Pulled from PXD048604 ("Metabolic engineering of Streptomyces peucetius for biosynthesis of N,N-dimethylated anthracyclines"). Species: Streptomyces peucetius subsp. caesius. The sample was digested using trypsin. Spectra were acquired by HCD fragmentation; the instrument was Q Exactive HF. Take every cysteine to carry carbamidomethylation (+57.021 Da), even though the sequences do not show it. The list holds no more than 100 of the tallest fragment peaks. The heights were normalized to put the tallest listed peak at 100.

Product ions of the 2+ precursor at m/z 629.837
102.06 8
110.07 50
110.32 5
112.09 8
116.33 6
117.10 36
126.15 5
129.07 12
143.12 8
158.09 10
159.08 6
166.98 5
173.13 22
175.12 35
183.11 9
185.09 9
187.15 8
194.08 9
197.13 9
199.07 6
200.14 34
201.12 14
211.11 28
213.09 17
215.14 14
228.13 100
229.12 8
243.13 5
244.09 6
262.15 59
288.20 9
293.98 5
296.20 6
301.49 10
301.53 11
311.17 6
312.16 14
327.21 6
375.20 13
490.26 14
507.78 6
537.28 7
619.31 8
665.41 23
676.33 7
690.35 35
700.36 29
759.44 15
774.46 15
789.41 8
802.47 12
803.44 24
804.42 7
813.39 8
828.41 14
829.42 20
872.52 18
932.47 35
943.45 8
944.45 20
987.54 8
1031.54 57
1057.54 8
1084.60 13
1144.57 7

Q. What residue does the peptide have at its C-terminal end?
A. R, arginine.

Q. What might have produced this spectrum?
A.
  VQVEIAEIDSR [near certain]

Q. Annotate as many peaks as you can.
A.
| m/z | ion |
|---|---|
| 102.06 | immonium E |
| 112.09 | immonium R-NH3 |
| 158.09 | y1-NH3 |
| 175.12 | y1 |
| 200.14 | a2 |
| 201.12 | internal VE-CO |
| 211.11 | b2-NH3 |
| 215.14 | internal EI-CO |
| 228.13 | b2 |
| 229.12 | internal VE |
| 243.13 | internal EI |
| 262.15 | y2 |
| 327.21 | b3 |
| 490.26 | y4 |
| 619.31 | y5 |
| 690.35 | y6 |
| 932.47 | y8 |
| 1031.54 | y9 |
Further peaks fit a co-eluting peptide: RPVVVNHPDLGETIAIR, 3+, precursor 629.36. Ions: y2 288.20, b6 665.41, y7 759.44, b7 802.47, y8 872.52, y10 1084.60